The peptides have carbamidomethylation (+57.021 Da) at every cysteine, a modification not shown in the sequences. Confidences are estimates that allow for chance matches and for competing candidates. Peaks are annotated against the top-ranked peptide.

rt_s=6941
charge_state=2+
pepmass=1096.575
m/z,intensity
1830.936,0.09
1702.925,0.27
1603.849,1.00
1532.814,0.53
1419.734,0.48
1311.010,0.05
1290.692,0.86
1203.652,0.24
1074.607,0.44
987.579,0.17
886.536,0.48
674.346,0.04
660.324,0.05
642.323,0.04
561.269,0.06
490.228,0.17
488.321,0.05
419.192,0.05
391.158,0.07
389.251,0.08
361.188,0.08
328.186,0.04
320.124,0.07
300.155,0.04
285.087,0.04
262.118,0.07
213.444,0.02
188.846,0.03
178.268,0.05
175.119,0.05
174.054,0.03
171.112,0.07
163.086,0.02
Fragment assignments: 175.119 y1; 389.251 y3; 488.321 y4; 886.536 y8; 987.579 y9; 1074.607 y10; 1203.652 y11; 1290.692 y12; 1419.734 y13; 1532.814 y14; 1603.849 y15; 1702.925 y16; 171.112 b2; 361.188 b3; 490.228 b4; 660.324 b6; 642.323 b6-H2O; 262.118 int(AW(+3.99)); 300.155 int(EVA); 320.124 int(W(+3.99)E); 391.158 int(AW(+3.99)E); 419.192 int(W(+3.99)EV)
Top candidate: VAW(+3.99)EVALESESTPTSLVLTR
Confidence: 0.90
Other possibilities: none close
Modified residues: oxidation to kynurenine on W3; Formula: C96H158N24O34; Backbone bonds with an ion: 14 of 19; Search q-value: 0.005; Protein match: Transketolase (tkt, P66962); Position in protein: 500-519; Species: Staphylococcus aureus; Observed mass: 2191.135 Da; Residues whose order the peaks leave open: V1-A2, P13-L16, L18-T19

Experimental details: Origin (species): Staphylococcus aureus. Digested with trypsin. Recorded on Orbitrap Fusion Lumos.